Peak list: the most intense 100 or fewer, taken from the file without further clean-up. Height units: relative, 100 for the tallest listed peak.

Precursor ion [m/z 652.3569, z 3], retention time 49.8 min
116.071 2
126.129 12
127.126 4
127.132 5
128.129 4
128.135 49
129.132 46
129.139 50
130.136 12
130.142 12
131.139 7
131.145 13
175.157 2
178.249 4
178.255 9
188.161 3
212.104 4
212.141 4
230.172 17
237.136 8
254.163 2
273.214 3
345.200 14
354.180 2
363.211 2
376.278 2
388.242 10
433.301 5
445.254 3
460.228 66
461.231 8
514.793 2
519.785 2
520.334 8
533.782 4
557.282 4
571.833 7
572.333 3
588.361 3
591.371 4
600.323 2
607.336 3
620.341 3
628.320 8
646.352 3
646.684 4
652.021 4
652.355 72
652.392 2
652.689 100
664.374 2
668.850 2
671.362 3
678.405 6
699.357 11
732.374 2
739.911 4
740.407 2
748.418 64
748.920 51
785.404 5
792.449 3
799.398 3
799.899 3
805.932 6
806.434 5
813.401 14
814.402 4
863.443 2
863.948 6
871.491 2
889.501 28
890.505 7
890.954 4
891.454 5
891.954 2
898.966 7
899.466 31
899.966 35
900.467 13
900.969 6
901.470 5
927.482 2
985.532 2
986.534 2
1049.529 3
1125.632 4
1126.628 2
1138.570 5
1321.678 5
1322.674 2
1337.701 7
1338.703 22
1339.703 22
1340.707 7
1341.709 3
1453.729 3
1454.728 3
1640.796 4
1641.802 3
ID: (+229.16)-DDPAANPRPNSASGK(+229.16)
Certainty: almost certain
Mods: a TMT 6/10/11-plex tag on the N-terminus and a TMT 6/10/11-plex tag on K15
Elemental formula: C76[13C]8H137N23[15N]2O28
Calculated mass: 1954.0274 Da
Error: +11.0 ppm
Intensity explained: 74%
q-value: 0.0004
Protein's organism: Desulfitobacterium hafniense
Observed mass: 1954.049 Da
Residues whose order the peaks leave open: P7-R8
Assignments:
652.689: precursor+++ isotope
652.355: precursor+++
460.228: b2
748.418: y13++
748.920: y13++ isotope
129.139: reporter
128.135: reporter
129.132: reporter
889.501: y7
230.172: whole tag
813.401: b6
345.200: b1
131.145: reporter
130.136: reporter
130.142: reporter
126.129: reporter
699.357: b5
520.334: y3
461.231: b2 isotope
628.320: b4
890.505: y7 isotope
131.139: reporter
571.833: y9++
805.932: y14++
678.405: y5
127.132: reporter
806.434: y14++ isotope
785.404: a6
433.301: y2
128.129: reporter
646.684: precursor-H2O+++ isotope
591.371: y4
557.282: b3
127.126: reporter
739.911: y13-NH3++
212.104: int(NP)
533.782: b8++
1125.632: y9-NH3
814.402: b6 isotope
792.449: y6
646.352: precursor-H2O+++
1049.529: b8-NH3
607.336: int(PAANPR)
620.341: y10-NH3++
572.333: y9++ isotope
445.254: y7++
671.362: a5
664.374: y11++
600.323: a4
376.278: y1
1126.628: y9-NH3 isotope
514.793: y8-NH3++
740.407: y13-NH3++ isotope
354.180: int(PAAN)
254.163: int(PR)
871.491: y7-H2O

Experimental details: Species of origin: Desulfitobacterium hafniense DCB-2. The sample: strain: DCB-2; material: cells; extract: OFF-Gel peptide fraction; fraction: 06. Enzyme used for proteolysis: trypsin. Spectra from Orbitrap Fusion Lumos, fragmentation method HCD.